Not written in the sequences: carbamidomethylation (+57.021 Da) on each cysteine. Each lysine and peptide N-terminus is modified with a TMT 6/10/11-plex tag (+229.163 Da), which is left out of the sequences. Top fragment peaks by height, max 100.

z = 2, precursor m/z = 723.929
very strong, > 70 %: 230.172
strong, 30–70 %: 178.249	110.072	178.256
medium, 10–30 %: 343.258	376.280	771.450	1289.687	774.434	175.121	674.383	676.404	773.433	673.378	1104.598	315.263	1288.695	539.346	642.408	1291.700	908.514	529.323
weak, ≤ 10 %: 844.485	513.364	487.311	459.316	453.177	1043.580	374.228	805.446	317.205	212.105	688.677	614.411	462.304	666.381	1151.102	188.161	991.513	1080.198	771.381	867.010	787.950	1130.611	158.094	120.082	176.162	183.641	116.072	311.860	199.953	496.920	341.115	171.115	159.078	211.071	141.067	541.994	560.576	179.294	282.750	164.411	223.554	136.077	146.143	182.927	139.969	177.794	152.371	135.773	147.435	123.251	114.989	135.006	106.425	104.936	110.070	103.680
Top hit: ILGEEHYK
ID confidence: uncertain
Close rivals: IIGEEHYK - uncertain
I/L variants: identical fragment masses.
Observed mass: 1445.843 Da
Assignments, taking the likeliest candidate:
- y1, 376.280
- y2, 539.346
- y3, 676.404
- y4, 805.446
- y6, 991.513
- y7, 1104.598
- b1, 343.258
- b3, 513.364
- b4, 642.408
- b5, 771.450
- b6, 908.514
- a1, 315.263
- a4, 614.411
- GEEH internal, 453.177
- imm H, 110.072
- imm Y, 136.077
- whole tag, 230.172

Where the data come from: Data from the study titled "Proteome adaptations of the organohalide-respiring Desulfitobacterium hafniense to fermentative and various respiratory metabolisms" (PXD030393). Organism(s): Desulfitobacterium hafniense DCB-2. The sample: strain: DCB-2; material: cells; extract: OFF-Gel peptide fraction; fraction: 05. Protein digestion was performed with trypsin. The mass spectrometer used was Orbitrap Fusion Lumos, with HCD as the fragmentation method.